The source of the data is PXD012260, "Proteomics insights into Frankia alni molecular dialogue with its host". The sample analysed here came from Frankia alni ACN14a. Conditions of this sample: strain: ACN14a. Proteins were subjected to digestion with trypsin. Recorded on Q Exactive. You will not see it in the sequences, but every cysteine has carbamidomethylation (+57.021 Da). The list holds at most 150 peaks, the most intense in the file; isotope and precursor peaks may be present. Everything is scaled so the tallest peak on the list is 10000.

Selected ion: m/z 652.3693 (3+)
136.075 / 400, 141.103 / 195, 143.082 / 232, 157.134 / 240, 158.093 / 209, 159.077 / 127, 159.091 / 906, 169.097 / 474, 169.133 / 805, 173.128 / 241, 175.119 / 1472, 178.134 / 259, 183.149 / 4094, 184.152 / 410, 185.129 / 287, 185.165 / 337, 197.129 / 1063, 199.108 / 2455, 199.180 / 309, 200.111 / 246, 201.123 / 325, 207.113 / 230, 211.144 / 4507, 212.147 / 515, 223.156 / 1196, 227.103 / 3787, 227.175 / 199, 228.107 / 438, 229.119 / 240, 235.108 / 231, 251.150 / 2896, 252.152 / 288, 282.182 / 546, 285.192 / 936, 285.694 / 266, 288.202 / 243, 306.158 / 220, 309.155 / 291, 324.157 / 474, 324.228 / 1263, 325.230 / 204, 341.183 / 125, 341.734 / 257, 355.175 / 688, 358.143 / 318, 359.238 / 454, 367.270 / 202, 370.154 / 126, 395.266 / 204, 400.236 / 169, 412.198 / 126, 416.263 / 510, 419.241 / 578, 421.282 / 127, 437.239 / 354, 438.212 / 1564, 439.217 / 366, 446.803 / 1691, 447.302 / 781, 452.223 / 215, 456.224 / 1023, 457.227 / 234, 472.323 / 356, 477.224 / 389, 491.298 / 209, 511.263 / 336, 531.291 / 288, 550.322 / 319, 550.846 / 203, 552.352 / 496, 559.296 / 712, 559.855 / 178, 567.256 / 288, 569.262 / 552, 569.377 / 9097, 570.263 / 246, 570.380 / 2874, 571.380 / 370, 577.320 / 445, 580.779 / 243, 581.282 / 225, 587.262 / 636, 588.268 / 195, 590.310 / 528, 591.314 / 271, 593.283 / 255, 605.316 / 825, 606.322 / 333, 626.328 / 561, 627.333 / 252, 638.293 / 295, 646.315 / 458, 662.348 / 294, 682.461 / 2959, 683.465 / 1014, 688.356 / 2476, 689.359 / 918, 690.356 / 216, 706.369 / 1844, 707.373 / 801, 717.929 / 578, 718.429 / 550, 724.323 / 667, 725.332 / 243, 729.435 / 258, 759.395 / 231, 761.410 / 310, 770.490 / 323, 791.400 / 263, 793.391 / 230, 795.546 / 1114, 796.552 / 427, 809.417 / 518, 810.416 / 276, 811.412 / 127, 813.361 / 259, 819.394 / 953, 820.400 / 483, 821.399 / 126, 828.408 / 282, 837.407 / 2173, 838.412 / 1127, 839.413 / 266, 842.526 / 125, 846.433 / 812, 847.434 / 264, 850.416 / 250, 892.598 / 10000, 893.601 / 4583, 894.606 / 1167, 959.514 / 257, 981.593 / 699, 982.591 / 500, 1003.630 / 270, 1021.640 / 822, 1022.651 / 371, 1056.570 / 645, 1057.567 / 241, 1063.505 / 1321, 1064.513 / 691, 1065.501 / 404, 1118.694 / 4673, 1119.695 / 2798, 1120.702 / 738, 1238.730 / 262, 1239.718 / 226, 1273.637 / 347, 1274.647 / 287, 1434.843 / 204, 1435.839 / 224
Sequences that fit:
- HLPAWTMPEPLLPIAIR - 99%
Molecular formula: C93H147N23O21S
Calculated monoisotopic mass: 1954.0863 Da
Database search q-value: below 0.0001
Protein: Elongation factor G (FRAAL2131, Q0RNV6)
Residues: 435-451
Taxon: Frankia alni
Assignments: 892.598: y8, 569.377: y5, 1118.694: y10, 893.601: y8 iso1, 211.144: internal-LP, 183.149: internal-LP-CO, 227.103: internal-PE, 682.461: y6, 251.150: b2, 570.380: y5 iso1, 1119.695: y10 iso1, 688.356: b6-H2O, 199.108: internal-PE-CO, 837.407: b7, 706.369: b6, 446.803: y8^2, 175.119: y1, 1063.505: b9, 324.228: internal-PLL, 223.156: a2, 894.606: y8 iso2, 838.412: b7 iso1, 795.546: y7, 456.224: internal-PAWT, 683.465: y6 iso1, 819.394: b7-H2O, 285.192: y5^2, 689.359: b6-H2O iso1, 159.091: immonium W, 605.316: b5, 1021.640: y9, 707.373: b6 iso1, 447.302: y8^2 iso1, 1120.702: y10 iso2, 1064.513: b9 iso1, 355.175: internal-PAW, 587.262: internal-PAWTM, 419.241: b4, 282.182: internal-LPA, 809.417: a7, 212.147: internal-LP iso1, 552.352: y5-NH3, 820.400: b7-H2O iso1, 169.097: internal-PA, 324.157: internal-PEP, 359.238: y3, 228.107: internal-PE iso1, 796.552: y7 iso1, 184.152: internal-LP-CO iso1, 1022.651: y9 iso1, 571.380: y5 iso2, 472.323: y4, 437.239: internal-PEPL, 1273.637: b11, 606.322: b5 iso1, 550.322: internal-PEPLL, 358.143: internal-MPE, 199.180: internal-LL-CO, 252.152: b2 iso1, 185.129: internal-IA, 1274.647: b11 iso1, 810.416: a7 iso1, 1003.630: y9-H2O, 285.694: y5^2 iso1, 839.413: b7 iso2, 341.734: y6^2, 200.111: internal-PE-CO iso1, 288.202: y2, 580.779: b10^2, 157.134: internal-IA-CO, 457.227: internal-PAWT iso1, 581.282: b10^2 iso1, 158.093: y1-NH3, 325.230: internal-PLL iso1, 395.266: internal-LPIA, 550.846: y10-H2O^2, 227.175: internal-LL, 141.103: internal-PA-CO, 588.268: internal-PAWTM iso1, 559.855: y10^2, 421.282: internal-PLLP, 811.412: a7 iso2, 821.399: b7-H2O iso2